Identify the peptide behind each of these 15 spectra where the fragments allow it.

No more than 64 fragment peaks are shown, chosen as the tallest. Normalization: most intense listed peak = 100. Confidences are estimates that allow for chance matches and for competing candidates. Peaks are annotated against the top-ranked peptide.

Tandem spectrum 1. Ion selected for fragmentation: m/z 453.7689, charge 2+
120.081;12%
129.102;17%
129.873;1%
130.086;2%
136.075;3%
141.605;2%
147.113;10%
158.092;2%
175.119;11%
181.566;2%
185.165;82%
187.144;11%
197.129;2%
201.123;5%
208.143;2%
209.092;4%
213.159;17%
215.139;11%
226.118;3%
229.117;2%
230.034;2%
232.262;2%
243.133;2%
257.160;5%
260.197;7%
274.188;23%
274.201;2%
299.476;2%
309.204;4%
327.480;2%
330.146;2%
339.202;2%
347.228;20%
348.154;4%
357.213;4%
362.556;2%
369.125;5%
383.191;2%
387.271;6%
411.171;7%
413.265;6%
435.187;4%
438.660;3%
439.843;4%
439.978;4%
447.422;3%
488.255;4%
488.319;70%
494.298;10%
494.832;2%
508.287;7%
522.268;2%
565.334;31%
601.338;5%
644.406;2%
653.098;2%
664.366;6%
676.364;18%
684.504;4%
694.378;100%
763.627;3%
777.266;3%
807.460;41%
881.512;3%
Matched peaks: y1 +K 147.11; y2 +L 260.20; y3 +S 347.23; y4 +F 494.30; y5 +A 565.33; y6 +E 694.38; y7 +L 807.46; b2 +VL 213.16; y1-H2O 129.10; y1-NH3 130.09; y6-H2O 676.36; a2 185.17; int. SL 201.12; int. LE-CO 215.14; int. LE 243.13; int. EAF-H2O 330.15; int. EAF 348.15; int. EAFS 435.19; immonium F 120.08
Matches: {"VLEAFSLK": 0.99}
Formula: C43H71N9O12; Precursor mass error: +1.1 ppm; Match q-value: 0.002

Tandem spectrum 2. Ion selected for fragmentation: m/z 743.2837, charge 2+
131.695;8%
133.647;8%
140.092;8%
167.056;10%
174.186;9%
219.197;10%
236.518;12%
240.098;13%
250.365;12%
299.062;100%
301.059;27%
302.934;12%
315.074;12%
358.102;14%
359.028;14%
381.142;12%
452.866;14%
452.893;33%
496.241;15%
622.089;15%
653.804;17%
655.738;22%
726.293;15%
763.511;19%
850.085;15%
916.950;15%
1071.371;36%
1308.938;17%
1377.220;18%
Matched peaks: y4 496.24; y6 +DD 726.29; y9 +DDD 1071.37; y11-NH3++ 655.74
Matches: {"GTQQDDDDDFSDK": 0.90}
Formula: C58H84N16O30; Precursor mass error: -0.7 ppm; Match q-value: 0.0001

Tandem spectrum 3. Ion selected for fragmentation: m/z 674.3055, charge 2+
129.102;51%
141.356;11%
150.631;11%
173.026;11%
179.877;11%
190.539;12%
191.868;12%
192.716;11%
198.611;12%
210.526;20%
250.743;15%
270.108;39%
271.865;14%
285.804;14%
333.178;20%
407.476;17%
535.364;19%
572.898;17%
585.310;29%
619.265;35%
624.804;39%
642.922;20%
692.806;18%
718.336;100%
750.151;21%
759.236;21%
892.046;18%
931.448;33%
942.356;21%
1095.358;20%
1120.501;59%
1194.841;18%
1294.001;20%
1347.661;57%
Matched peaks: y3 +GEK 333.18; y6 +NGD 619.27; y7 +V 718.34; y9 +NV 931.45; y1-H2O 129.10; b3-H2O 270.11
Matches: {"ASEENVVNGDGEK": 0.90}
Formula: C53H86N16O25; Precursor mass error: +1.1 ppm; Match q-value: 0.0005

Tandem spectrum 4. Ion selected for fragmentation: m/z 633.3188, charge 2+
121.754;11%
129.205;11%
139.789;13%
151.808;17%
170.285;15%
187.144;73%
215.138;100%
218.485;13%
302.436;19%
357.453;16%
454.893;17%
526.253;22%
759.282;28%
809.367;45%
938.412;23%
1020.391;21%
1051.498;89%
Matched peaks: y7 809.37; y8 +E 938.41; y9 +L 1051.50; y9++ 526.25; b2 +TL 215.14; a2 187.14
Matches: {"TLLEGVEM[Oxidation]TEK": 0.90}
Formula: C53H92N12O21S; Precursor mass error: +0.8 ppm; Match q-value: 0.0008

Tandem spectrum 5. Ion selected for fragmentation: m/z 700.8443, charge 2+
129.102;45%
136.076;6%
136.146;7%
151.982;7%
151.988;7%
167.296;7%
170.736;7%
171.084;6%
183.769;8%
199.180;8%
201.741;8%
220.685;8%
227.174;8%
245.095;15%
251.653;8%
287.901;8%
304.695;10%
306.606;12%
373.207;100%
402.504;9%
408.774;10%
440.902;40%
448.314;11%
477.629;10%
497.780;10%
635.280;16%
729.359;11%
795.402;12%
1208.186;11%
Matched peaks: y3 +PEK 373.21; b5 635.28; y1-H2O 129.10; immonium Y 136.08
Matches: {"KNNYDFFVPEK": 0.60}

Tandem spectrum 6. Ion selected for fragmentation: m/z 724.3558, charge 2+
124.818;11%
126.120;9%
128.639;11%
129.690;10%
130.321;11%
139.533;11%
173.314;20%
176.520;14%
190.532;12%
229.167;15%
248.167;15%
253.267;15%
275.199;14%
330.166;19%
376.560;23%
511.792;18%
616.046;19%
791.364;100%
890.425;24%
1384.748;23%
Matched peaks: y7 791.36; y8 +V 890.43; b3 +SEI 330.17
Matches: {"SEIVEVTESNGQR": 0.90}
Formula: C58H98N18O25; Precursor mass error: +1.4 ppm; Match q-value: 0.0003

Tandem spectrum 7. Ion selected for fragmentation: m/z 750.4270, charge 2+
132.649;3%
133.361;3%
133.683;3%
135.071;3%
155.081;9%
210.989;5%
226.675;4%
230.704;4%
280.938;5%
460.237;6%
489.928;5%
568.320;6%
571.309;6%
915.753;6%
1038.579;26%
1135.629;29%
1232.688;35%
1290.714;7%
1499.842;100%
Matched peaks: y9 1038.58; y10 +P 1135.63; y10++ 568.32; y11 +P 1232.69; p 1499.84
Matches: {"LPGPPPPVEEVLQK": 0.60}

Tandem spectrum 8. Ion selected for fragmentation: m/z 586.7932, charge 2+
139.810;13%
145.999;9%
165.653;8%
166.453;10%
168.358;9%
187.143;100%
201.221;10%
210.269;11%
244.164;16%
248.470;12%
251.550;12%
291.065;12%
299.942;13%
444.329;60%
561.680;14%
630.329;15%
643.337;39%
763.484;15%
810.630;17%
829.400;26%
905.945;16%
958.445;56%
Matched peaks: y2 +PK 244.16; y6 643.34; y8 +DA 829.40; y9 +E 958.45; a2 187.14
Matches: {"TLEDAVNDAPK": 0.90}
Formula: C49H81N13O20; Precursor mass error: -0.2 ppm; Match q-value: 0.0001

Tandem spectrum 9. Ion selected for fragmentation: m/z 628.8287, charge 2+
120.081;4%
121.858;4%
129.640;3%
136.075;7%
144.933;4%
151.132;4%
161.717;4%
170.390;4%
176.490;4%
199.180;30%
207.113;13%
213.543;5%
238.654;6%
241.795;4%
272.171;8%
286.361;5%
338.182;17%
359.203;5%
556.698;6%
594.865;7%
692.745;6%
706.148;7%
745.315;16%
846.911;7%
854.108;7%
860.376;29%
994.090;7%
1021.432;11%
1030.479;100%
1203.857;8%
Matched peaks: y3 +PSR 359.20; y7 860.38; y9 +GL 1030.48; a2 199.18
Matches: {"LLGLEDEQPSR": 0.90}
Formula: C53H89N15O20; Precursor mass error: +1.6 ppm; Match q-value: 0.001

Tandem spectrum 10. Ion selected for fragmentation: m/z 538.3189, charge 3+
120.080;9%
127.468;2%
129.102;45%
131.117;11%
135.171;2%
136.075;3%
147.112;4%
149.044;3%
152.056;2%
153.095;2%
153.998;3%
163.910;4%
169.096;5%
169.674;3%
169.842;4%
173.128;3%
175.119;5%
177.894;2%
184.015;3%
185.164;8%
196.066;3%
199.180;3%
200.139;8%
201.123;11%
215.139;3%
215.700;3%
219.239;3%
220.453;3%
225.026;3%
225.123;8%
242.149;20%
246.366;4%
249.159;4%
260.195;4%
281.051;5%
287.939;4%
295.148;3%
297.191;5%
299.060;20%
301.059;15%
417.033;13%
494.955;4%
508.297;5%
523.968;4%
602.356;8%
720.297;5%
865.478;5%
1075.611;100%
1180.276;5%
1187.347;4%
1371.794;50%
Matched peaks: y1 +K 147.11; y2 +I 260.20; y8 865.48; y10 +PI 1075.61; y11++ +K 602.36; y13 +PA 1371.79; b2 +IQ 242.15; y1-H2O 129.10; b2-NH3 225.12; int. PA 169.10; int. IS-CO 173.13; int. AK 200.14; int. IS 201.12; int. PAK 297.19; immonium F 120.08
Matches: {"IQPAKPISFSNGIIK": 0.90}
Formula: C75H125N19O20; Precursor mass error: +0.0 ppm; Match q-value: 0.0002

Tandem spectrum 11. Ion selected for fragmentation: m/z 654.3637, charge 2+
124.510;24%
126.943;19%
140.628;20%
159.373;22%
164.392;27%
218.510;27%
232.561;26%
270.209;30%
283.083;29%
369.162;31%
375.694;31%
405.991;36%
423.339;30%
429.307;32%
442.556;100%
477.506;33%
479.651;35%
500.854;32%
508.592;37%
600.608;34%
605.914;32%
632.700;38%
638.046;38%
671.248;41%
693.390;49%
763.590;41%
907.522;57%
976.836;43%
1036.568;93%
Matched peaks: y5 693.39; y7 +TL 907.52; y8 +E 1036.57
Matches: {"ASLETLEYLIR": 0.90}
Formula: C59H98N14O19; Precursor mass error: -0.3 ppm; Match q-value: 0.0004

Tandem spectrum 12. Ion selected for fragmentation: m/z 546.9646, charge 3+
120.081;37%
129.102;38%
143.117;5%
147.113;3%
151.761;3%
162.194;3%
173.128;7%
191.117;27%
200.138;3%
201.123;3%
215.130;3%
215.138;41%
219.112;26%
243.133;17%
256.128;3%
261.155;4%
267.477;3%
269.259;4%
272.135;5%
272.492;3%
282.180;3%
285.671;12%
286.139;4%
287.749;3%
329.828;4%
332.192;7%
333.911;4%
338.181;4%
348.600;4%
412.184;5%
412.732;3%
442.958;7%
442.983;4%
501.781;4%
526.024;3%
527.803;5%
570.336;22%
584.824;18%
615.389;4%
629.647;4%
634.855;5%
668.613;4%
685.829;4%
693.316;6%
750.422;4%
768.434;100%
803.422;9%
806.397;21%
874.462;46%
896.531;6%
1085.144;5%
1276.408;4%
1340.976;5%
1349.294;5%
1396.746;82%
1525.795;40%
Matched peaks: y5 570.34; y5++ 285.67; y7 +PT 768.43; y8 +K 896.53; y10++ +SA 527.80; y11++ +N 584.82; y13 +EV 1396.75; y14 +E 1525.80; b2 +LE 243.13; y2-NH3 272.14; y7-H2O 750.42; a2 215.14; int. AK 200.14; int. PAL 282.18
Matches: {"LEEVNSAKPTPALNR": 0.99}
Formula: C70H119N21O24; Precursor mass error: -1.0 ppm; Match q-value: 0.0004

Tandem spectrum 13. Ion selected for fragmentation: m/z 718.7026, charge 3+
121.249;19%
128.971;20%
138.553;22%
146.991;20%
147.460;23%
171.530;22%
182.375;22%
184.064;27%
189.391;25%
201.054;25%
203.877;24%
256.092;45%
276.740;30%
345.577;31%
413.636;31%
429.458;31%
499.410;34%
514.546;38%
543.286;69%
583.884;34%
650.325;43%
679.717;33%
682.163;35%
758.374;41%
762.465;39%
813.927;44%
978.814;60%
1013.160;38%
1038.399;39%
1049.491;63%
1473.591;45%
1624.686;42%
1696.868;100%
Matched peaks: y5 543.29; y7 +SQ 758.37; y10 +SGF 1049.49; y12++ +HL 650.33; y17 1696.87; b3-H2O 256.09
Matches: {"GTDALAAALAHLSGFSQPPSSR": 0.60}

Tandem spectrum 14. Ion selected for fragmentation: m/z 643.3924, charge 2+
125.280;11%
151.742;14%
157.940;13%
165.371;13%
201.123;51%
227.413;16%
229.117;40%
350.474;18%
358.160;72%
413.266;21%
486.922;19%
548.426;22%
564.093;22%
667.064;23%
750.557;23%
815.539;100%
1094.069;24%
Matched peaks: y7 815.54; b2 +DL 229.12; b3 +E 358.16; a2 201.12
Matches: {"DLEIPLVVFLK": 0.90}
Formula: C63H104N12O16; Precursor mass error: +0.7 ppm; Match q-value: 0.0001

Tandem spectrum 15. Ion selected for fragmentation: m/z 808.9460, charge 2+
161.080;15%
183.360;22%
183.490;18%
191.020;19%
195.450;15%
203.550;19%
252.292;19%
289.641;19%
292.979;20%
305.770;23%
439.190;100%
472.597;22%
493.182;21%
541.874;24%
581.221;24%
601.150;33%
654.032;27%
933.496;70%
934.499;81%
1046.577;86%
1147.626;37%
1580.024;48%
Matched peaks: y9 933.50; y10 +L 1046.58; y11 +T 1147.63; y9 isotope 934.50
Matches: {"LLDQTLTSIDGVSVR": 0.60}

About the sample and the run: The sample analysed here came from Arabidopsis thaliana. Co-immunoprecipitation with anti-YFP beads coupled to shotgun proteomics was used to identify proteins bound to the plastid protein MKIP1 in Arabidopsis lines expressing MKIP1-YFP, with untransformed wild-type (Col-0) plants as controls. Three independent experiments with multiple replicate plants were analysed separately. The protein sample was treated with trypsin for digestion. Spectra from Q Exactive. Fragment peaks have been charge-reduced to 1+ wherever their charge could be determined.